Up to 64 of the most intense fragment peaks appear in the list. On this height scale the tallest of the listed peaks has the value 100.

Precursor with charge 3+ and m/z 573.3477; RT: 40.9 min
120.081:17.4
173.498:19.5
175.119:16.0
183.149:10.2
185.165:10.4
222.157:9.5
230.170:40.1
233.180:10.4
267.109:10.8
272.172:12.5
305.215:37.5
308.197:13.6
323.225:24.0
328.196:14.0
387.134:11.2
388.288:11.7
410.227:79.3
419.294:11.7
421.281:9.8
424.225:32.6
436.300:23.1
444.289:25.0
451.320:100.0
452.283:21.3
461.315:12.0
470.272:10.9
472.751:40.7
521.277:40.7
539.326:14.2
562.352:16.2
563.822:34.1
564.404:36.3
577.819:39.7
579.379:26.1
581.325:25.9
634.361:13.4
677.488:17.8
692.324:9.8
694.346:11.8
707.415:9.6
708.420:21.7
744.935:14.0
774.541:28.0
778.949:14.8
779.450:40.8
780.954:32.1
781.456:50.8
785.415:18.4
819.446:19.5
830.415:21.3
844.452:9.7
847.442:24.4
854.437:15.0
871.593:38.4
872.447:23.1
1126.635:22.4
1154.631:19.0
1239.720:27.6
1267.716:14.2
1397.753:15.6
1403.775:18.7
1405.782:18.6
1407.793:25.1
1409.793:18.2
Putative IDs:
- [TMTpro]-RPC[Carbamidomethyl]EPPLIK[TMTpro] (0.99)
Modified residues: a TMTpro tag on the N-terminus, carbamidomethylation on C3 and a TMTpro tag on K9
Precursor error: +0.4 ppm
Explained intensity: 43%
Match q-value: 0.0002
Source protein: 25/26-hydroxycholesterol 7alpha-hydroxylase (Cyp7b1, A6IHA6)
Protein's organism: Rattus norvegicus
Order not shown by the fragments: P2-E4
Annotated peaks: 451.320 = y1; 521.277 = b6²⁺; 472.751 = b5²⁺; 577.819 = b7²⁺; 871.593 = y5; 305.215 = tag ion; 564.404 = y2; 424.225 = b4²⁺; 774.541 = y4; 1239.720 = y8-H2O; 847.442 = b4; 436.300 = y5²⁺; 1126.635 = a7; 830.415 = b4-NH3; 819.446 = a4; 1154.631 = b7; 677.488 = y3; 1267.716 = b8; 308.197 = int(PPL); 634.361 = b8²⁺; 461.315 = b1; 387.134 = int(PC[Carbamidomethyl]E); 421.281 = int(PPLI)

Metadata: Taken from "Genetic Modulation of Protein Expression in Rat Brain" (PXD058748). Origin (species): Rattus norvegicus. Sample details: material: whole brain. Proteolysis was carried out with trypsin. Instrument: Orbitrap Fusion (fragmentation by HCD).